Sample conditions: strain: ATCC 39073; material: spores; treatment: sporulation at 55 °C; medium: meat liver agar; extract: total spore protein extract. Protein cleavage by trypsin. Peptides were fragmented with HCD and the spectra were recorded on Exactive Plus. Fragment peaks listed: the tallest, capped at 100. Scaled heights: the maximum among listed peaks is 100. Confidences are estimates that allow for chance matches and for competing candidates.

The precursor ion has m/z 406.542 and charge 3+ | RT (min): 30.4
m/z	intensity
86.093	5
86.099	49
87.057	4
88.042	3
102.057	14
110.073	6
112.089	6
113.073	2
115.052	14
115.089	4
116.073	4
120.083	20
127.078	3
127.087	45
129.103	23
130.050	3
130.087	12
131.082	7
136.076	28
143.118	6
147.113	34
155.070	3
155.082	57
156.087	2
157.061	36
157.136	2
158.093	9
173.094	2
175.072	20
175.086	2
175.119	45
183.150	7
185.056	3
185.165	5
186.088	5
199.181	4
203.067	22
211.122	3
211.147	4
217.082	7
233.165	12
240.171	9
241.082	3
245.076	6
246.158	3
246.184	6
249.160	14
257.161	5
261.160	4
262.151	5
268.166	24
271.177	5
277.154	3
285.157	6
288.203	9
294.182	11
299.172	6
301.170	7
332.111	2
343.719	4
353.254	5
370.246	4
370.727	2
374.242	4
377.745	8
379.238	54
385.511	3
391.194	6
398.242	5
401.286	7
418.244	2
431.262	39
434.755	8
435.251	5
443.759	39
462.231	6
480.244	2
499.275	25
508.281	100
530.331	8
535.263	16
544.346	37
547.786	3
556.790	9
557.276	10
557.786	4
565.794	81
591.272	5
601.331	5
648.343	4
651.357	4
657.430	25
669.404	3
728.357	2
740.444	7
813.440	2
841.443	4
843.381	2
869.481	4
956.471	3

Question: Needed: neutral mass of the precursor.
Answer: Result 1216.604 Da; calc: (m/z − 1.00728) × 3.

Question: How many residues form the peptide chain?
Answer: 10 amino acid residues.

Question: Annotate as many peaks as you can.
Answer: 175.119: y1 | 288.203: y2 | 401.286: y3 | 530.331: y4 | 343.719: y5++ | 379.238: y6++ | 443.759: y7++ | 508.281: y8++ | 565.794: y9++ | 203.067: b2 | 332.111: b3 | 158.093: y1-NH3 | 271.177: y2-NH3 | 669.404: y5-NH3 | 740.444: y6-NH3 | 370.727: y6-NH3++ | 869.481: y7-NH3 | 434.755: y7-H2O++ | 435.251: y7-NH3++ | 499.275: y8-H2O++ | 556.790: y9-H2O++ | 557.276: y9-NH3++ | 185.056: b2-H2O | 175.072: a2 | 217.082: DE-CO internal | 245.076: DE internal | 86.099: imm. L/I

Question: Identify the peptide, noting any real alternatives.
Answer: SDEEARELLR (prob. 99%)

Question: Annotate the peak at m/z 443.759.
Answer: Peak at m/z 443.759, assigned y7++: the last 7 residues (EARELLR), charge 2+.

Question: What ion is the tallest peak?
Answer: m/z 508.281 = y8++; the last 8 residues (EEARELLR), charge 2+.

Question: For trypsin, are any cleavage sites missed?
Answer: 1; cleavage was missed after R6.